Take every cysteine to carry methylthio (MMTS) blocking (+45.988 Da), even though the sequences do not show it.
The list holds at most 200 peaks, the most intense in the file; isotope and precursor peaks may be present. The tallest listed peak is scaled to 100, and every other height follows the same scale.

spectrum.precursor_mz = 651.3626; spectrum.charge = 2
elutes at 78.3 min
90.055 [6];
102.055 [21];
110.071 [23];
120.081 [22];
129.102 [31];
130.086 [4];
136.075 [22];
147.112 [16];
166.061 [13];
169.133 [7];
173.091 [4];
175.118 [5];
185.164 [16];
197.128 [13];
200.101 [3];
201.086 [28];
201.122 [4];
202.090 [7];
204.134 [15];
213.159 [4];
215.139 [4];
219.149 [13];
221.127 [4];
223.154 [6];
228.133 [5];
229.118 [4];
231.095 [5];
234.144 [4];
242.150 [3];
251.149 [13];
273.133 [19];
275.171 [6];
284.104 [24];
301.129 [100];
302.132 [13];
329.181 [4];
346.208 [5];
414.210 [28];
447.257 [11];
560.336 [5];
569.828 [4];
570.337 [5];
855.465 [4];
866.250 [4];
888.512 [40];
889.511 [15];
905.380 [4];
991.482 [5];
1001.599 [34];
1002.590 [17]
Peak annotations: 110.071 -> immonium H | 129.102 -> y1-18 | 130.086 -> y1-17 | 136.075 -> immonium Y | 147.112 -> y1 | 173.091 -> TA internal | 185.164 -> VL-28 internal | 197.128 -> LT-18 internal | 200.101 -> AAG internal | 204.134 -> y2 | 213.159 -> VL internal | 215.139 -> LT internal | 223.154 -> HI-28 internal | 251.149 -> HI internal | 273.133 -> a2 | 275.171 -> y3 | 301.129 -> b2 | 302.132 -> b2 iso1 | 329.181 -> y4-17 | 346.208 -> y4 | 414.210 -> b3 | 447.257 -> y5 | 560.336 -> y6 | 569.828 -> y12(2+) | 855.465 -> b8 | 888.512 -> y10 | 889.511 -> y10 iso1 | 1001.599 -> y11
Possible peptides:
1. YHIGTAVLTAAGK	confident, 99%
Modifications: none; Theoretical neutral mass: 1300.7139 Da; Error: -2.5 ppm; Share of listed intensity explained: 69%; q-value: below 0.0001; Organism: Saccharomyces cerevisiae; Neutral mass: 1300.711 Da; Order not shown by the fragments: G4-V7

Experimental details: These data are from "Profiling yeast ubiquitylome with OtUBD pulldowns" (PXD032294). Sample species: Saccharomyces cerevisiae. The sample: material: whole cell lysate, affinity pulldown eluate; medium: YPD; time: mid-exponential phase. The digest was prepared with trypsin. Which instrument? Q Exactive.